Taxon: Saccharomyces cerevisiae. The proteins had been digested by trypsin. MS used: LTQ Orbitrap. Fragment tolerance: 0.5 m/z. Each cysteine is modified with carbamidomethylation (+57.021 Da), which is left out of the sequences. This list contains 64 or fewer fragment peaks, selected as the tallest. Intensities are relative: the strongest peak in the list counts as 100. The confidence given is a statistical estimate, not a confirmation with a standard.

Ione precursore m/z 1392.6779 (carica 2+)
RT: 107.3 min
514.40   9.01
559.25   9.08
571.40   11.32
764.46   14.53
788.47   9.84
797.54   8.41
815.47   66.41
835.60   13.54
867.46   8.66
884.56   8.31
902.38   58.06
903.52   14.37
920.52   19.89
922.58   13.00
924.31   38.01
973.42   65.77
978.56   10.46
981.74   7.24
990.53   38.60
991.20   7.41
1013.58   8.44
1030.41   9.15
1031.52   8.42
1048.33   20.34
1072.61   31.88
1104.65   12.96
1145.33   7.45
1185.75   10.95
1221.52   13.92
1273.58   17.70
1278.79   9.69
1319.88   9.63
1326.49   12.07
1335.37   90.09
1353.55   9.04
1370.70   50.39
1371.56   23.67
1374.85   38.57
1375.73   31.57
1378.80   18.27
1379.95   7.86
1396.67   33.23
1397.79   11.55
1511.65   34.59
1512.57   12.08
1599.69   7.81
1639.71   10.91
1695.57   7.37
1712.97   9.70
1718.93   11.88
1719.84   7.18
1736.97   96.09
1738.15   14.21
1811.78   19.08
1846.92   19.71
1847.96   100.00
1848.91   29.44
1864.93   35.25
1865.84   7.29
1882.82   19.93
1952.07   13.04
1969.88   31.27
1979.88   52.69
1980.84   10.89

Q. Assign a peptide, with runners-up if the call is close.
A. DLNSFLDDQPKDPNLVASPFGGYFK (confident)

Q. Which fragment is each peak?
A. 514.40: y4 | 559.25: b5-18 | 571.40: y5 | 815.47: y7 | 902.38: y8 | 903.52: y8 M+1 | 920.52: b8 | 973.42: y9 | 990.53: y18^2+ | 1030.41: b9-18 | 1048.33: b9 | 1072.61: y10 | 1104.65: y20^2+ | 1145.33: b10 | 1185.75: y11 | 1221.52: y22^2+ | 1273.58: b11 | 1278.79: y23^2+ | 1335.37: y24^2+ | 1396.67: y13 | 1397.79: y13 M+1 | 1511.65: y14 | 1512.57: y14 M+1 | 1599.69: b14 | 1639.71: y15 | 1695.57: b15-17 | 1718.93: y16-18 | 1736.97: y16 | 1738.15: y16 M+1 | 1811.78: b16 | 1846.92: y17-18 | 1864.93: y17 | 1882.82: b17 | 1969.88: b18 | 1979.88: y18 | 1980.84: y18 M+1

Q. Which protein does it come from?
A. [NU+] prion formation protein 1 (NEW1, Q08972), residues 8 to 32.

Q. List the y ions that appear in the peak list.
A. y4, y5, y7, y8, y9, y10, y11, y13, y14, y15, y16, y17, y18, y20, y22, y23 and y24.